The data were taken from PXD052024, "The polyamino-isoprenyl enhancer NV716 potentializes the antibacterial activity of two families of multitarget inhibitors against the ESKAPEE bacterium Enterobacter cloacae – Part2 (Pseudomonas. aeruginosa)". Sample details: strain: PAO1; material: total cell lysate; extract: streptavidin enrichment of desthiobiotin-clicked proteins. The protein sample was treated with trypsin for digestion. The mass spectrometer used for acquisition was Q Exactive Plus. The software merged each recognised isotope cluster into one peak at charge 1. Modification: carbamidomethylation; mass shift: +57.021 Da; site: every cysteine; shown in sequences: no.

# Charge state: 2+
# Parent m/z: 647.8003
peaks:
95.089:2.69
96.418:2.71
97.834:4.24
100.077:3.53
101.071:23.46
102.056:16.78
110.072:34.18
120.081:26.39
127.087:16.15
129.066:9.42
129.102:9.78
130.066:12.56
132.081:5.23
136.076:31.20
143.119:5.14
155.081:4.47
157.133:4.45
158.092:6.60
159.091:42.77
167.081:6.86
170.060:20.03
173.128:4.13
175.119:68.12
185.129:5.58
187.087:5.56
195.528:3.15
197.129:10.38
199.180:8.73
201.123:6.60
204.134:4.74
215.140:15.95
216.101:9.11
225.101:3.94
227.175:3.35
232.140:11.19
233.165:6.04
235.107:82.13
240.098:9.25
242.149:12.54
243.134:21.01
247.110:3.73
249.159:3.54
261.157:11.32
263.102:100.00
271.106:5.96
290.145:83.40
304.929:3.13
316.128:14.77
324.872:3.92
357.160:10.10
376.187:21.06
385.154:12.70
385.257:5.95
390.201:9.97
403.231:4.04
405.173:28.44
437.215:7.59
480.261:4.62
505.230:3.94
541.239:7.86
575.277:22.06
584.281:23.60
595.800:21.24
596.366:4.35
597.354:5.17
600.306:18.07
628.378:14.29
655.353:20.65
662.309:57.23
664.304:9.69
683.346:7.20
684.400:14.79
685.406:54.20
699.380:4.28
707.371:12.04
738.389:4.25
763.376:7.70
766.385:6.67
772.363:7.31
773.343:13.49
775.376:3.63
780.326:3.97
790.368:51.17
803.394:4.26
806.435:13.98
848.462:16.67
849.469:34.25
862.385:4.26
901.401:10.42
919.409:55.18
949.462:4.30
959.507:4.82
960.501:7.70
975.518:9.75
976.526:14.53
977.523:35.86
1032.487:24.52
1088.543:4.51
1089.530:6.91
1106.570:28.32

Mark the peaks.
m/z 263.102: b2
m/z 290.145: y2
m/z 235.107: a2
m/z 175.119: y1
m/z 662.309: y6
m/z 919.409: y8
m/z 790.368: y7
m/z 405.173: y3
m/z 120.081: F immonium
m/z 1032.487: y9
m/z 101.071: Q immonium
m/z 575.277: y5
m/z 376.187: b3
m/z 243.134: int(LE)
m/z 102.056: E immonium
m/z 215.140: int(LE-CO)
m/z 773.343: y7-NH3
m/z 261.157: int(FL)
m/z 901.401: y8-H2O
m/z 390.201: int(FLE)
m/z 772.363: y7-H2O
m/z 158.092: y1-NH3
m/z 233.165: int(FL-CO)
m/z 505.230: b4

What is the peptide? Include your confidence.
DFLEQSGLN[Deamidated]DR - 0.99